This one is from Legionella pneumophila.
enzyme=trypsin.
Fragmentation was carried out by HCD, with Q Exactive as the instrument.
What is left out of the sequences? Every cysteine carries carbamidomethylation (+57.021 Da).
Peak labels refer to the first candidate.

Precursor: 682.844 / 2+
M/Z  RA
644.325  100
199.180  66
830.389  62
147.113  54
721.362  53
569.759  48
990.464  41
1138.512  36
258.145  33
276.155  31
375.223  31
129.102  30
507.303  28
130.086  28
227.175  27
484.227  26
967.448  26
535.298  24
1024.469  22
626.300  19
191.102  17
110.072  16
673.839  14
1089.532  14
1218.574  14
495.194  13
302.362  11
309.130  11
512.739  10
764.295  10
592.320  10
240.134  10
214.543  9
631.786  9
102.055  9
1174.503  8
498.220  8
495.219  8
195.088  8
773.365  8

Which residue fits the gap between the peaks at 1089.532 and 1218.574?
The interval measures 129.042 and matches glutamate (E), residue mass 129.043.

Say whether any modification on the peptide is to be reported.
No reportable modification.

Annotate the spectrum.
147.113 = y1, 276.155 = y2, 375.223 = y3, 644.325 = y6, 773.365 = y7, 830.389 = y8, 967.448 = y9, 484.227 = y9^2, 1024.469 = y10, 512.739 = y10^2, 1138.512 = y11, 569.759 = y11^2, 626.300 = y12^2, 227.175 = b2, 535.298 = b5, 592.320 = b6, 721.362 = b7, 990.464 = b10, 1089.532 = b11, 1218.574 = b12, 129.102 = y1-18, 130.086 = y1-17, 258.145 = y2-18, 199.180 = a2, 507.303 = a5, 673.839 = precursor-18^2, 195.088 = int. GH, 309.130 = int. NGH, 498.220 = int. PGDVE, 102.055 = E immonium, 110.072 = H immonium

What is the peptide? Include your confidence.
{"IINGHGEPGDVEK": 0.99}

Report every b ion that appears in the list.
b2, b5, b6, b7, b10, b11 and b12.

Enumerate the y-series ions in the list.
y1, y2, y3, y6, y7, y8, y9, y10, y11 and y12.